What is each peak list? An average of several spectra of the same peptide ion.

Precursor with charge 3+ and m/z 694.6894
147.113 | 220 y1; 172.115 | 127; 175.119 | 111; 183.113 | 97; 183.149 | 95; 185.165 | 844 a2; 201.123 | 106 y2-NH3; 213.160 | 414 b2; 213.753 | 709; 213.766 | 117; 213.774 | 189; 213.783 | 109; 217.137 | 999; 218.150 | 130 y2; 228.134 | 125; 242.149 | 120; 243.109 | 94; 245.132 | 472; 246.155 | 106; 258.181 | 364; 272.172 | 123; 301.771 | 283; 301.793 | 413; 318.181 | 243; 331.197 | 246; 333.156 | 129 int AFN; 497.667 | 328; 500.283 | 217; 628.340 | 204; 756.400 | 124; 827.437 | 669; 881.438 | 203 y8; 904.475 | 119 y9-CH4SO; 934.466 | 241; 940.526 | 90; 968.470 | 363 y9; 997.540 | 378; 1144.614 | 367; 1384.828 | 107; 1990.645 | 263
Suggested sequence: VIAFNVNQDISSSM[Oxidation]QTLAK
Probability: 0.90
Other possibilities: none in contention
PTMs: oxidation on M14
Formula: C89H148N24O31S
Calculated mass: 2081.0463 Da
Explained intensity: 24%
Source protein: Sigma-E factor regulatory protein RseB (rseB, P0AFX9)

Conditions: The sample derives from Escherichia coli. Fragmentation mode: HCD.